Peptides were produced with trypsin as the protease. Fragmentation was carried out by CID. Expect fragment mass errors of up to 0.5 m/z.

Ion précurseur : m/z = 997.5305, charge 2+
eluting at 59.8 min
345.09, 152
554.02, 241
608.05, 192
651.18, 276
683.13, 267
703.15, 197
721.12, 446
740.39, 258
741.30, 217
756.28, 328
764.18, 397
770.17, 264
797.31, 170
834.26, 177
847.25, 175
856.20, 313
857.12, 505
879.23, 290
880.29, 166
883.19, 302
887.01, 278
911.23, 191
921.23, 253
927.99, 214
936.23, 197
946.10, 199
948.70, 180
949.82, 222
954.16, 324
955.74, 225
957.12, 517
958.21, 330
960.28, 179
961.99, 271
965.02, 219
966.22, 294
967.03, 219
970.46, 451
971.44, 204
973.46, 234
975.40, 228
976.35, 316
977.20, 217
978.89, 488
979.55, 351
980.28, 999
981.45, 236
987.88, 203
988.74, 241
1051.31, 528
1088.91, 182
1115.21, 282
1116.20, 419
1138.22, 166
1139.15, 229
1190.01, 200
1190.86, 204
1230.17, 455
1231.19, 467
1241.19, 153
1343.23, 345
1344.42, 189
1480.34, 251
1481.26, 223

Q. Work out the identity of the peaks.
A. 345.09 = y3+ | 856.20 = y8+ | 957.12 = y9+ | 1115.21 = y11+ | 1230.17 = y12+ | 1343.23 = y13+ | 1480.34 = y14+ | 797.31 = y15++ | 954.16 = y18++ | 651.18 = b6+ | 764.18 = b7+ | 879.23 = b8+ | 936.23 = b9+ | 1138.22 = b11+ | 880.29 = b8+ iso1 | 958.21 = y9+ iso1 | 1344.42 = y13+ iso1 | 1481.26 = y14+ iso1

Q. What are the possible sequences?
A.
#1 SSLLLHIDGTTPVAEDIGR (prob. 99%)